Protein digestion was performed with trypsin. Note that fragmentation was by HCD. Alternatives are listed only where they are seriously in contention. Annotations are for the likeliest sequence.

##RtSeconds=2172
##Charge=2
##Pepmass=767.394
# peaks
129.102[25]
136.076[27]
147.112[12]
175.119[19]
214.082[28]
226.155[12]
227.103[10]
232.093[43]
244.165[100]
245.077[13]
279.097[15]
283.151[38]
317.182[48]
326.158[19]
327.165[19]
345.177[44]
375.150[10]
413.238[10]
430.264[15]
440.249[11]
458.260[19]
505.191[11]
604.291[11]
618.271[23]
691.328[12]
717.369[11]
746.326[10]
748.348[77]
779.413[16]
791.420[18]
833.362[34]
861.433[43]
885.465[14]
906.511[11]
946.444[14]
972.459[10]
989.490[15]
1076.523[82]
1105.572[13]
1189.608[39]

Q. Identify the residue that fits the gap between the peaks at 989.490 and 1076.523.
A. A difference of 87.033 is observed; it matches serine (S), residue mass 87.032.

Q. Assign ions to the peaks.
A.
  244.165 y2
  1076.523 y11
  748.348 y8
  317.182 a4
  345.177 b4
  232.093 b3
  861.433 y9
  1189.608 y12
  214.082 b3-H2O
  129.102 y1-H2O
  327.165 b4-H2O
  458.260 b5
  989.490 y10
  430.264 a5
  691.328 y7
  147.112 y1
  226.155 y2-H2O
  440.249 b5-H2O
  604.291 y6
  972.459 y10-NH3

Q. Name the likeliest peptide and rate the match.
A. SSGLLSQLGSTSGDPK [0.99]

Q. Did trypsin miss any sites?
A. None.